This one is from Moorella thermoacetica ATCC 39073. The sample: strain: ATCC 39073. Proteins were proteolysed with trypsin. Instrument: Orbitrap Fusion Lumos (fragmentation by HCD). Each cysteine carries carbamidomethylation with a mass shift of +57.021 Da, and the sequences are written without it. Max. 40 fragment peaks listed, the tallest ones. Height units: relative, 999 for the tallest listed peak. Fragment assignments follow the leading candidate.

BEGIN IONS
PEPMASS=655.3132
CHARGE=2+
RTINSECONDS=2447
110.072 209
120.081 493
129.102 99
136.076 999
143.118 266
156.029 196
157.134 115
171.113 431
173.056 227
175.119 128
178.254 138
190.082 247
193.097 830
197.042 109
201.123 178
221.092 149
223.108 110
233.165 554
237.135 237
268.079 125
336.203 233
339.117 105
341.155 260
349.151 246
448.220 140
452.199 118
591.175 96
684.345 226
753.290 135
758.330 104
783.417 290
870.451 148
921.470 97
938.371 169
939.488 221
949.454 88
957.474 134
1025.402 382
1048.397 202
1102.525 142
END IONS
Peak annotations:
190.082 y2
221.092 b2
349.151 b3
448.220 b4
684.345 b6
783.417 b7
870.451 b8
957.474 b9
173.056 y2-17
1102.525 b10-18
193.097 a2
237.135 int VH
336.203 int VVH
110.072 imm(H)
136.076 imm(Y)
Best match: GYQVVHVSSYNG, probability 99%
Modified residues: none; Chemical formula: C58H84N16O19; Calculated mass: 1308.6099 Da; Intensity explained: 48%; Backbone bonds with an ion: 8 of 11; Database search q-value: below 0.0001; Precursor neutral mass: 1308.612 Da; Order not shown by the fragments: G1-Y2, V5-H6, N11-G12